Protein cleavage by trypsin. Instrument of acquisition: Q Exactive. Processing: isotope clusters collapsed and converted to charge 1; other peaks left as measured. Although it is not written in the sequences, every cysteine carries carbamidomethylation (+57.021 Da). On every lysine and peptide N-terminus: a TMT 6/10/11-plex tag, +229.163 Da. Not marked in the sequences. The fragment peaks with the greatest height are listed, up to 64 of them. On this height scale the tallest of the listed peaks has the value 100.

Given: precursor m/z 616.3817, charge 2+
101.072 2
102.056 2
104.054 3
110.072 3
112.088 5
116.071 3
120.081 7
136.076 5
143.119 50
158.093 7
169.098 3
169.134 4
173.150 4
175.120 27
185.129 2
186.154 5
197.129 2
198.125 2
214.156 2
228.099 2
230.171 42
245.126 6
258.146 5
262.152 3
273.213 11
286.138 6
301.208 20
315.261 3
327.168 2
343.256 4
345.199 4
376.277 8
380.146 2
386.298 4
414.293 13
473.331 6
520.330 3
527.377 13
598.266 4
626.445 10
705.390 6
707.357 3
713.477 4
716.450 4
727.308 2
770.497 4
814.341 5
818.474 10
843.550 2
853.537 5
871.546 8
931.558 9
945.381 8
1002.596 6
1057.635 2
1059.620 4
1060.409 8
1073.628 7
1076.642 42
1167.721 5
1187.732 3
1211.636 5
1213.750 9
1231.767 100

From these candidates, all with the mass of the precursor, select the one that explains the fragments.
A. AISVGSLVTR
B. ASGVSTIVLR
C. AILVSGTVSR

C = AILVSGTVSR. A count of matched b and y ions gives 6 for A, 4 for B and 12 for C.

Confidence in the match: confident
Interpreted peaks: 1231.767 [precursor+] | 230.171 [cleaved tag] | 175.120 [y1+] | 301.208 [b1+] | 414.293 [b2+] | 527.377 [b3+] | 273.213 [a1+] | 818.474 [y8+] | 626.445 [b4+] | 931.558 [y9+] | 871.546 [b7+] | 158.093 [y1-NH3+] | 245.126 [y2-NH3+] | 705.390 [y7+] | 112.088 [imm(R-NH3)] | 853.537 [b7-H2O+] | 258.146 [int. GTV] | 770.497 [b6+] | 386.298 [a2+] | 713.477 [b5+] | 262.152 [y2+] | 843.550 [a7+]